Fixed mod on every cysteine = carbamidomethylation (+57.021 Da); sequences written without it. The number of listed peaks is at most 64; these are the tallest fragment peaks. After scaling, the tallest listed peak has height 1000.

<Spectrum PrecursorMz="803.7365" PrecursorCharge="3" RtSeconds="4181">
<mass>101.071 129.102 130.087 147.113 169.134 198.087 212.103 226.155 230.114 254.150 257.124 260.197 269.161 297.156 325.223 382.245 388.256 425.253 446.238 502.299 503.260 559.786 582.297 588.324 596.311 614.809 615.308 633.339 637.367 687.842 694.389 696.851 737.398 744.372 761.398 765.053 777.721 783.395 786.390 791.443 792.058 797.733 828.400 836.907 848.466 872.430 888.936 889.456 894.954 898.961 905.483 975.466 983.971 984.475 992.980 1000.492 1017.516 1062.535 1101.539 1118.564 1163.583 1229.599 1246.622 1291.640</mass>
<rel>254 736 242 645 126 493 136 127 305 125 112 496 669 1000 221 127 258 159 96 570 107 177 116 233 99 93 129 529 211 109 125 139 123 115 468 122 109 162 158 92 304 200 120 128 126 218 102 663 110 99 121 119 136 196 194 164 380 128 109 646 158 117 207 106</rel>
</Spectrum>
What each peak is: y1 (147.11), y2 (260.20), y3 (388.26), y4 (502.30), y5 (633.34), y6 (761.40), y7 (889.46), y8 (1017.52), y9 (1118.56), y9++ (559.79), y10 (1246.62), y16++ (836.91), y20++ (992.98), b2 (198.09), b3 (297.16), b4 (425.25), b8 (737.40), b10++ (446.24), b12++ (503.26), b13 (1062.54), b14 (1163.58), b14++ (582.30), b15 (1291.64), b16++ (696.85), b19++ (888.94), y1-H2O (129.10), y1-NH3 (130.09), y6-NH3 (744.37), y7-NH3 (872.43), y8-NH3 (1000.49), y9-NH3 (1101.54), y10-NH3 (1229.60), y10-H2O++ (614.81), y16-NH3++ (828.40), y20-H2O++ (983.97), y20-NH3++ (984.48), b16-H2O++ (687.84), a3 (269.16), parent-H2O+++ (797.73), int GGP (212.10), int KP (226.16), int TQ (230.11), int QQ (257.12), int PVK (325.22), immonium Q (101.07), y10-H2O++ isotope (615.31)
Assignment: [+43.0058]-GPVKPTGGPGGGGTQTQQQMNQLK - 99%
Elemental formula: C99H165N33O35S; Mass error: +0.4 ppm; Share of listed intensity explained: 83%; Cleavages seen: 17 of 23; Precursor neutral mass: 2408.188 Da; Residues the ladder does not order: G1-P2, P5-G8, P9-G10

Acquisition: Taxonomy: Homo sapiens. The sample: material: cells; strain: 143B.TK- and its rho0 derivative (mixed); method: SILAC labelling, Q Exactive; silac mix: rho0 cells versus parental 143B.TK- cells. enzyme=trypsin. The data were collected using HCD fragmentation.